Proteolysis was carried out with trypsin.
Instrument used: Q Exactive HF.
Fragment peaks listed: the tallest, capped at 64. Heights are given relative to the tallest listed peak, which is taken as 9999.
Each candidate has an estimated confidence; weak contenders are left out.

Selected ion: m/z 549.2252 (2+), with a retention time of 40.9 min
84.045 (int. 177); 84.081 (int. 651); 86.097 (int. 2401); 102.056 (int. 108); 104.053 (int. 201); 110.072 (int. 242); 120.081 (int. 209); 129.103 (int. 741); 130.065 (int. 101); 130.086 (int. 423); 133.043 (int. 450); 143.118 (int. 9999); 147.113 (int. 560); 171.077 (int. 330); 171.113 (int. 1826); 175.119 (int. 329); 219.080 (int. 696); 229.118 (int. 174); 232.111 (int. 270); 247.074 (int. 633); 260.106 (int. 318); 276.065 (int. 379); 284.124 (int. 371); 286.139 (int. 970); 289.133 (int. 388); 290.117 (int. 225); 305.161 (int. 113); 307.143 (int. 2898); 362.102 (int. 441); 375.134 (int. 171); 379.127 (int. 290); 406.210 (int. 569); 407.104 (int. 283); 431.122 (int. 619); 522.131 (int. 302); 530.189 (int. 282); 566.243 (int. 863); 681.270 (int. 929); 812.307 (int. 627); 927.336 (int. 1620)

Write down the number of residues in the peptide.
Peptide length = 9 residues.

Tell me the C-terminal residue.
It is lysine (K).

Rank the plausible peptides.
{"GIDMDC[Carbamidomethyl]VC[Carbamidomethyl]K": "almost certain, 99%"}

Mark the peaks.
147.113  y1
307.143  y2
406.210  y3
566.243  y4
681.270  y5
812.307  y6
927.336  y7
171.113  b2
286.139  b3
129.103  y1-H2O
130.086  y1-NH3
289.133  y2-H2O
290.117  y2-NH3
143.118  a2
219.080  int. DM-CO
229.118  int. ID
232.111  int. C[Carbamidomethyl]V-CO
247.074  int. DM
260.106  int. C[Carbamidomethyl]V
276.065  int. DC[Carbamidomethyl]
362.102  int. DMD
375.134  int. DC[Carbamidomethyl]V
407.104  int. MDC[Carbamidomethyl]
522.131  int. DMDC[Carbamidomethyl]
84.081  imm. K-NH3
86.097  imm. L/I
104.053  imm. M
133.043  imm. C(cam)

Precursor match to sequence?
The computed m/z is 549.2248; the error is therefore +0.6 ppm.

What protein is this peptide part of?
Uncharacterized protein (DPMN_031324, A0A9D4RH80), residues 2152 to 2160.